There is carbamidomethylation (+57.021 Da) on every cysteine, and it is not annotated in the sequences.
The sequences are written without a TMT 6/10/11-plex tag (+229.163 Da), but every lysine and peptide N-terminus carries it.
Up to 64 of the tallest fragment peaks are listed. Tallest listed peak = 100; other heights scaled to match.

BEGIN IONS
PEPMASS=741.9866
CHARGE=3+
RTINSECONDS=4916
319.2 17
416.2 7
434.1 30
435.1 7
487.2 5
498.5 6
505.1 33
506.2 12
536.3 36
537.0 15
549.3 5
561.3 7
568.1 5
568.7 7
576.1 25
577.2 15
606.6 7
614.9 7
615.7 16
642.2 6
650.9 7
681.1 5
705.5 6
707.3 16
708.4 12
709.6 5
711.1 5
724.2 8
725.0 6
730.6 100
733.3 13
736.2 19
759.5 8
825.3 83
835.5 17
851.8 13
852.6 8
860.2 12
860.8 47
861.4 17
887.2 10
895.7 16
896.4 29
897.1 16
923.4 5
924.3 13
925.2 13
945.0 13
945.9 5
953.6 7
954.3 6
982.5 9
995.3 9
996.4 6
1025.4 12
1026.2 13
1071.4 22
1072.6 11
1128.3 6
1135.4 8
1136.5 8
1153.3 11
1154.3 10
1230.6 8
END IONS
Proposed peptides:
- SGFCENFGTCQMAADGSR - 99%
Theoretical neutral mass: 2222.9346 Da
Precursor mass error: +1.5 ppm
Explained intensity: 55%
Taxon: Mus musculus
Neutral mass: 2222.938 Da
Peptide ends: one end was not made by the enzyme
Order not shown by the fragments: G2-C4, E5-N6, G16-S17
Peak assignments: 319.2 -> y3; 416.2 -> y4-H2O; 434.1 -> y4; 435.1 -> y4 iso1; 487.2 -> y5-H2O; 498.5 -> y9(2+); 505.1 -> y5; 506.2 -> y5 iso1; 536.3 -> b7(2+); 568.1 -> y11-H2O(2+); 576.1 -> y6; 615.7 -> b9(2+); 650.9 -> y12(2+); 681.1 -> b4; 707.3 -> y7; 736.2 -> precursor-H2O(3+); 759.5 -> b11(2+); 825.3 -> b12(2+); 835.5 -> y8; 860.8 -> b13(2+); 895.7 -> b14(2+); 924.3 -> b6; 953.6 -> b15(2+); 954.3 -> y17(2+); 995.3 -> y9; 996.4 -> y9 iso1; 1025.4 -> b17(2+); 1071.4 -> b7; 1072.6 -> b7 iso1; 1128.3 -> b8; 1153.3 -> y11

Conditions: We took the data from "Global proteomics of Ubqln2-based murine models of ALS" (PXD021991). The study's record names Homo sapiens and Mus musculus. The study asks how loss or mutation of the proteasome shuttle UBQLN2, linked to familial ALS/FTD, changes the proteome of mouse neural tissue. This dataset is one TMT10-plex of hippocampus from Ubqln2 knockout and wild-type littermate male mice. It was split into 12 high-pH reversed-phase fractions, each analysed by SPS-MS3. The sample: material: hippocampus; tmt channels: Ubqln2 knockout and wild type littermates mixed; method: TMT10-plex SPS-MS3, Orbitrap Fusion; fraction: 3. For digestion, trypsin was used. Acquired with CID fragmentation. Low-resolution MS/MS; allow 0.5 m/z on fragment masses.